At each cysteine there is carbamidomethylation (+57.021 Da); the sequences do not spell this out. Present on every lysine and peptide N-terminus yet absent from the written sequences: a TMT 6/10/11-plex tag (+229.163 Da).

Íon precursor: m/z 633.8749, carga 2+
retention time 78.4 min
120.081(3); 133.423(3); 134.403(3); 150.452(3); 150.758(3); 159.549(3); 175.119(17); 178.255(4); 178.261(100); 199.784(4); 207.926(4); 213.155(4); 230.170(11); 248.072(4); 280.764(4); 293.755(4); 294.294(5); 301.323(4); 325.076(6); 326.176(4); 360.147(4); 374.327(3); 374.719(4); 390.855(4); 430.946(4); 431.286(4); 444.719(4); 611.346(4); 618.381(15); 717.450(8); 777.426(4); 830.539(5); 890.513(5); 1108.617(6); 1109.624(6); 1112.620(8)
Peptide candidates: {"FLQVLFDR": 0.99}
PTMs: only the fixed ones | Formula: C58[13C]4H96N13[15N]O14 | Matched intensity: 24% | Bonds covered: 6 of 7 | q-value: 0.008 | Precursor neutral mass: 1265.735 Da | Order not shown by the fragments: F6-D7
Fragment annotation: immonium F (120.081), y1 (175.119), cleaved tag (230.170), b3 (618.381), b4 (717.450), y6 (777.426), b5 (830.539), y7 (890.513)

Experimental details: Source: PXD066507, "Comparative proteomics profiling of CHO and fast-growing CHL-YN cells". Sample source (organism): Cricetulus griseus. The sample: tmt channels: CHO-K1-IgG cells, CHL-YN-IgG cells, lung tissue (triplicates); fraction: 23. Proteins were subjected to digestion with trypsin. Instrument and fragmentation method: Orbitrap Fusion Lumos, HCD.